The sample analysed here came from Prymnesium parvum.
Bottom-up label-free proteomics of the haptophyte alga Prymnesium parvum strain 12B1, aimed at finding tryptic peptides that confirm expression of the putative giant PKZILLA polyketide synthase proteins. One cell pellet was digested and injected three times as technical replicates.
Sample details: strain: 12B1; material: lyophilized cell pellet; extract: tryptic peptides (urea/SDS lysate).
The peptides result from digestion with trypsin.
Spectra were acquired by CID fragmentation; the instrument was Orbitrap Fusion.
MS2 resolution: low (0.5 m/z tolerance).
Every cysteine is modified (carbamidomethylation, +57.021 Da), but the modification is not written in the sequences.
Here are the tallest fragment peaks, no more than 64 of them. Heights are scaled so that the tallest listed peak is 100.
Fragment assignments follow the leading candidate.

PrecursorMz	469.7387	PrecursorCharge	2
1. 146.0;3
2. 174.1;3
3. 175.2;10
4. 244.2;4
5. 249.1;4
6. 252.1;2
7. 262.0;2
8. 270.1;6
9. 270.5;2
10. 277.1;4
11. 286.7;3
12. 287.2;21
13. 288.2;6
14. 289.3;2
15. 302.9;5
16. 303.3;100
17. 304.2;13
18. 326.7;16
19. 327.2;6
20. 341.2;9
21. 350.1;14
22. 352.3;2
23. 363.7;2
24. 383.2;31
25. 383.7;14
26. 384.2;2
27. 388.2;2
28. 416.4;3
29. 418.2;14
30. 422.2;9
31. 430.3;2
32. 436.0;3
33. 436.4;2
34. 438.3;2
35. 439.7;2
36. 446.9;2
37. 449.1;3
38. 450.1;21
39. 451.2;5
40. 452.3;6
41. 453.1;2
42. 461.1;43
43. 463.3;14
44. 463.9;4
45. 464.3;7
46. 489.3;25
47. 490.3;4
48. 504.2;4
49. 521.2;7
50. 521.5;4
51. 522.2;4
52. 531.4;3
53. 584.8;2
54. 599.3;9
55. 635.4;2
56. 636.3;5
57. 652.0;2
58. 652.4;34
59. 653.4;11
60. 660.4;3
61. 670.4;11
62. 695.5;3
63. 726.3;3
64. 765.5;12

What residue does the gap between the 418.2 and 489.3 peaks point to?
The residue matching the gap of 71.1 is alanine (A), residue mass 71.0.

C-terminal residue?
R, that is, arginine.

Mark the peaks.
- a1, 146.0
- b1, 174.1
- y1, 175.2
- b2, 287.2
- y2, 303.3
- y5^2, 326.7
- y6^2, 383.2
- y3, 418.2
- a3, 422.2
- b3, 450.1
- b3 iso1, 451.2
- precursor-H2O^2, 461.1
- y4, 489.3
- y4 iso1, 490.3
- b4, 521.2
- y5-NH3, 635.4
- b5, 636.3
- y5, 652.4
- y5 iso1, 653.4
- y6, 765.5

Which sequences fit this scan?
- [+42.0106]-MLYADKR - very strong

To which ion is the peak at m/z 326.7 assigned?
You are looking at y5^2 at m/z 326.7, which corresponds to the last 5 residues (YADKR), charge 2+.

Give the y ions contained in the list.
y1, y2, y3, y4, y5 and y6.